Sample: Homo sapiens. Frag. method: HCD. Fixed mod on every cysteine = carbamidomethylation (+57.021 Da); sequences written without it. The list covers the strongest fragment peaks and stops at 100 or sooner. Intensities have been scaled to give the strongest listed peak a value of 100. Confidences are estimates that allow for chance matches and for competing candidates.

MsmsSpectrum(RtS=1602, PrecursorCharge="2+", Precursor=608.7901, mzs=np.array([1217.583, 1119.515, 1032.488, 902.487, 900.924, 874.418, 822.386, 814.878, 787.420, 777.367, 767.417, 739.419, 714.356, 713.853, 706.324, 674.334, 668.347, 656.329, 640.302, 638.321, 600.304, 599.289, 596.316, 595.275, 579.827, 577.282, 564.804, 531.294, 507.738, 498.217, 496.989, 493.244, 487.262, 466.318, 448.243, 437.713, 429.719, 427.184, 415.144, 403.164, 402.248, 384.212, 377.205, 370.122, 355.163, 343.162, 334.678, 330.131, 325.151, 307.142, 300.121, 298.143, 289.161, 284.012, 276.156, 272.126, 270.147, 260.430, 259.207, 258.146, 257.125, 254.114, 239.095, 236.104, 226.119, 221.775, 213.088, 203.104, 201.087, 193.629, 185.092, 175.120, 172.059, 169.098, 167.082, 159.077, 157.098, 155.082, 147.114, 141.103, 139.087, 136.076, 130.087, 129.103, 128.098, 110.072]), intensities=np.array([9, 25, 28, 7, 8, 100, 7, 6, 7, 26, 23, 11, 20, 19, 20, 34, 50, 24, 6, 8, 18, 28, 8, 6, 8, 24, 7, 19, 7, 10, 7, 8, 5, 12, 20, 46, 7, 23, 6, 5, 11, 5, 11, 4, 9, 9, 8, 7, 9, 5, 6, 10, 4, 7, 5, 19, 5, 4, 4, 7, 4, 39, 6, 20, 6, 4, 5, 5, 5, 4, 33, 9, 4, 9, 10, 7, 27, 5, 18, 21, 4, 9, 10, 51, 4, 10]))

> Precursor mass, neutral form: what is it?
1215.566 Da, calculated as (m/z − 1.00728) × 2.

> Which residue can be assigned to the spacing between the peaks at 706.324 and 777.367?
The separation is 71.043, consistent with alanine (A) at residue mass 71.037.

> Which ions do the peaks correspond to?
129.103: y1-H2O; 130.087: y1-NH3; 141.103: internal AP-CO; 147.114: y1; 157.098: a2; 159.077: internal SA; 167.082: b2-H2O; 169.098: internal AP; 185.092: b2; 201.087: internal AE; 254.114: b3-H2O; 258.146: y2-H2O; 272.126: b3; 276.156: y2; 298.143: internal PAE; 325.151: b4-H2O; 330.131: internal AEE; 343.162: b4; 377.205: y3; 427.184: internal PAEE; 437.713: y8++; 448.243: y4; 493.244: b6-H2O; 498.217: internal PAEEA; 507.738: y10-H2O++; 577.282: y5; 640.302: b7; 706.324: y6; 777.367: y7; 874.418: y8; 1032.488: y10; 1119.515: y11

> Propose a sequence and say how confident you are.
PSSAPAEEATEK
Probability: 99%

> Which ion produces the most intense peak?
m/z 874.418 represents y8, namely the last 8 residues (PAEEATEK), charge 1+.

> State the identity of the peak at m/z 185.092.
The ion b2 gives the peak at m/z 185.092; it corresponds to the first 2 residues (PS), charge 1+.